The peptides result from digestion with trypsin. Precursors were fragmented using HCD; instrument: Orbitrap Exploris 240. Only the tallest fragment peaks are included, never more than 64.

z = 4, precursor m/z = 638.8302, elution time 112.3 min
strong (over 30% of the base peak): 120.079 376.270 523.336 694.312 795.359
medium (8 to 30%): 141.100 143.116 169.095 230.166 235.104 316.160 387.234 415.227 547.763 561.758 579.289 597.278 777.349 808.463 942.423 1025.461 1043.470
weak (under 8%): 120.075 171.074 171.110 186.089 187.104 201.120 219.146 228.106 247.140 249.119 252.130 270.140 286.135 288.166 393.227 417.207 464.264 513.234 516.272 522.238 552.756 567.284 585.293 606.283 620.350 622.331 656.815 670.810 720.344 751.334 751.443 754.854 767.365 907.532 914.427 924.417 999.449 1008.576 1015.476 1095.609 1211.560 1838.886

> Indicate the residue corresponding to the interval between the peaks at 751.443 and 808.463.
Measured gap 57.020 versus residue mass 57.021: a match to glycine (G).

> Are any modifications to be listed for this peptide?
Yes, modified as follows: a TMT 6/10/11-plex tag on the N-terminus and a TMT 6/10/11-plex tag on K19.

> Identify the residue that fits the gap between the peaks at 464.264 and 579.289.
With a residue mass of 115.027, aspartate (D) matches the gap of 115.025.

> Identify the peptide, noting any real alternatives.
[TMT6plex]-YADDTFTPAFVSTVGIDFK[TMT6plex] [secure]

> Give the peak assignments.
y1	376.270
y2	523.336
y4	751.443
y5	808.463
y6	907.532
y7	1008.576
y8	1095.609
b1	393.227
b2	464.264
b3	579.289
b4	694.312
b5	795.359
b6	942.423
b7	1043.470
b9	1211.560
y3-H2O	620.350
b5-H2O	777.349
b6-H2O	924.417
b7-H2O	1025.461
a5	767.365
a6	914.427
a7	1015.476
PA-CO internal	141.100
GI-CO internal	143.116
PA internal	169.095
GI internal	171.110
VS internal	187.104
TV internal	201.120
FV-CO internal	219.146
FV internal	247.140
TF internal	249.119
TPA-H2O internal	252.130
TPA internal	270.140
GID internal	286.135
PAF internal	316.160
PAFV internal	415.227
FTPA internal	417.207
imm F	120.079
whole tag	230.166

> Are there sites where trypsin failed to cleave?
Zero missed sites.

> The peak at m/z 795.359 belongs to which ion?
The peak at m/z 795.359 is b5: the first 5 residues (YADDT), charge 1+.

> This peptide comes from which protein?
Ras-related protein Rab-3B (Rab3b, Q9CZT8), residues 42 to 60.

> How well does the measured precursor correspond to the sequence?
The m/z calculates to 638.8386, so the error is -13.1 ppm.